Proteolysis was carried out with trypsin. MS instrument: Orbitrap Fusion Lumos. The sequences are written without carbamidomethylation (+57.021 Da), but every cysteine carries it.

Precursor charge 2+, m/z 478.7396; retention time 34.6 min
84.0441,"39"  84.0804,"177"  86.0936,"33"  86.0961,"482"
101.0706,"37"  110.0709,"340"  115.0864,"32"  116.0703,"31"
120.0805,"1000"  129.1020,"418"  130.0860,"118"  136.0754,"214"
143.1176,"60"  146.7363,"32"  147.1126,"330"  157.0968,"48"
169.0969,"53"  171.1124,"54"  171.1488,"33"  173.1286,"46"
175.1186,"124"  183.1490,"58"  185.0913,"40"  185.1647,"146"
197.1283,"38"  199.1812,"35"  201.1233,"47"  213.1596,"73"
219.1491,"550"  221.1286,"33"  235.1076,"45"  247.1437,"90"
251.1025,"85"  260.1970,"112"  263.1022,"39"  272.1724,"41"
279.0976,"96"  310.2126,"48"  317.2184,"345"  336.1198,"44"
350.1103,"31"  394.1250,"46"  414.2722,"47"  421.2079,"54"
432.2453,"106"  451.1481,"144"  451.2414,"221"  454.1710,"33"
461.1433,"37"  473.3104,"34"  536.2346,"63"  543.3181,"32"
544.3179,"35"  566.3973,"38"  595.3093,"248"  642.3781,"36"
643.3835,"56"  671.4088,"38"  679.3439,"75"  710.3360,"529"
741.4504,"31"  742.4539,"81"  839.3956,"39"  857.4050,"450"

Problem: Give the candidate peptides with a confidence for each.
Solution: VFDYDGLK
Confidence: confident
Other contenders: -

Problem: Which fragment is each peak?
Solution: 120.08 = F immonium, 219.15 = a2, 710.34 = y6, 86.10 = L/I immonium, 857.41 = y7, 129.10 = y1-H2O, 317.22 = y3, 147.11 = y1, 595.31 = y5, 136.08 = Y immonium, 84.08 = K-NH3 immonium, 451.15 = int DYDG, 130.09 = y1-NH3, 260.20 = y2, 432.25 = y4, 279.10 = int DY, 247.14 = b2, 251.10 = int DY-CO, 143.12 = int GL-CO, 171.11 = int GL, 394.13 = int DYD, 235.11 = int FD-CO, 336.12 = int YDG, 839.40 = y7-H2O, 263.10 = int FD

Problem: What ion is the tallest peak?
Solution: Ion: F immonium. m/z: 120.0805. Corresponds to the immonium ion of phenylalanine.